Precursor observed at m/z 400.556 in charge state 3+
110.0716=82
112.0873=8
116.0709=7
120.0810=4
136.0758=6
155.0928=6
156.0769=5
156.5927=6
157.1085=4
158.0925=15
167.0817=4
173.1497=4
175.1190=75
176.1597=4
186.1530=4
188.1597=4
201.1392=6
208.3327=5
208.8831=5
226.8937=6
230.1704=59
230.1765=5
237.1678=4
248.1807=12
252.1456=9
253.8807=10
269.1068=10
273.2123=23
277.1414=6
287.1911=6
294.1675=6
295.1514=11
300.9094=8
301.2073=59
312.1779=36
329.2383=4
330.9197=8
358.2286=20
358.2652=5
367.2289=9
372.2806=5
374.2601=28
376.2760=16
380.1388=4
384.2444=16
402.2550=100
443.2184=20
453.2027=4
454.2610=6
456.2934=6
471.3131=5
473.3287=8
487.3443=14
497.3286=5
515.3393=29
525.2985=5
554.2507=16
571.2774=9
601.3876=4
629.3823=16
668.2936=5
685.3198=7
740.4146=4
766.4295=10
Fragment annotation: 110.0716 [imm(H)], 112.0873 [imm(R-NH3)], 156.5927 [y2++], 157.1085 [y1-H2O], 158.0925 [y1-NH3], 175.1190 [y1], 230.1704 [cleaved tag], 269.1068 [MH internal], 273.2123 [a1], 294.1675 [y2-H2O], 295.1514 [y2-NH3], 301.2073 [b1], 312.1779 [y2], 374.2601 [a2], 384.2444 [b2-H2O], 402.2550 [b2], 443.2184 [y3], 487.3443 [a3], 497.3286 [b3-H2O], 515.3393 [b3], 554.2507 [y4-NH3], 571.2774 [y4], 601.3876 [a4], 629.3823 [b4], 668.2936 [y5-NH3], 685.3198 [y5], 740.4146 [b5-NH3]
Top hit: (tmt)-ATLNQMHR
Match confidence: confident, 99%
Mods: a TMT 6/10/11-plex tag on the N-terminus | Calculated mass: 1198.6444 Da | Matched intensity: 73% | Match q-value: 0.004 | Protein match: Small ribosomal subunit protein uS12m (MRPS12, O15235) | Organism: Homo sapiens | Cleavage: one end was not made by the enzyme

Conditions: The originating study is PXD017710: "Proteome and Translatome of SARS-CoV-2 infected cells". Source organism: Homo sapiens. Sample conditions: run type: fraction series; material: cells; fraction: 8. Enzymatic digestion was performed using trypsin. Spectra from Q Exactive HF, fragmentation method HCD.